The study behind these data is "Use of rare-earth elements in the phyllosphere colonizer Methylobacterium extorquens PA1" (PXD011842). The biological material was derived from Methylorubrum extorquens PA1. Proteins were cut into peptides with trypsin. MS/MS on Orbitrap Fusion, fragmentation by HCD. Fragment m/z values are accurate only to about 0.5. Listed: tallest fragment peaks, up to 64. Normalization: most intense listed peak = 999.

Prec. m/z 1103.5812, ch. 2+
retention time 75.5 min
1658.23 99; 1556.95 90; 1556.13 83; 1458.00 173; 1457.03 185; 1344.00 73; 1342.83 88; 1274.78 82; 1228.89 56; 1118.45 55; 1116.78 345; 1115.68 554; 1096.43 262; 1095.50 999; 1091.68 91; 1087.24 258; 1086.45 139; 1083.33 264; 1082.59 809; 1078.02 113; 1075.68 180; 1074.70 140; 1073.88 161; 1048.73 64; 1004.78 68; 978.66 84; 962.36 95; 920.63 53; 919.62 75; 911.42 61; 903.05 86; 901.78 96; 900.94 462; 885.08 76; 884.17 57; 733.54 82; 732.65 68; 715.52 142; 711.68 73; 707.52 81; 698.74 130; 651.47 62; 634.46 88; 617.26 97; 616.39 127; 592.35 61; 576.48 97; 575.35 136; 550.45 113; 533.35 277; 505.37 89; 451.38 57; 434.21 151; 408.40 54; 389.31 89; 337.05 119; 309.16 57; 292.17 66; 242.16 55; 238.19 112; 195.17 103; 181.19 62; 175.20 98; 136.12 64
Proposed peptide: (carb)-HGVNVTVNNLPVSGSIGETLR (0.85); anything else (0.15)
Theoretical neutral mass: 2205.1502 Da; Cleavages seen: 14 of 20; Precursor neutral mass: 2205.148 Da; Stretches of unproven order: P11-V12, S13-I16, G17-E18, T19-L20
Peaks accounted for: y1 = 175.20, b1 = 181.19, b2 = 238.19, a3 = 309.16, b3 = 337.05, y3 = 389.31, b4-17 = 434.21, b4 = 451.38, b5-17 = 533.35, b5 = 550.45, y5 = 575.35, b6-17 = 634.46, b6 = 651.47, b7-18 = 732.65, b7-17 = 733.54, y9 = 919.62, y9 isotope = 920.63, b9 = 978.66, y20-18(2+) = 1004.78, b10 = 1091.68, p-17(2+) = 1095.50, y11 = 1115.68, y11 isotope = 1116.78, y12 = 1228.89, y13 = 1342.83, y13 isotope = 1344.00, y14 = 1457.03, y14 isotope = 1458.00, y15 = 1556.13, y15 isotope = 1556.95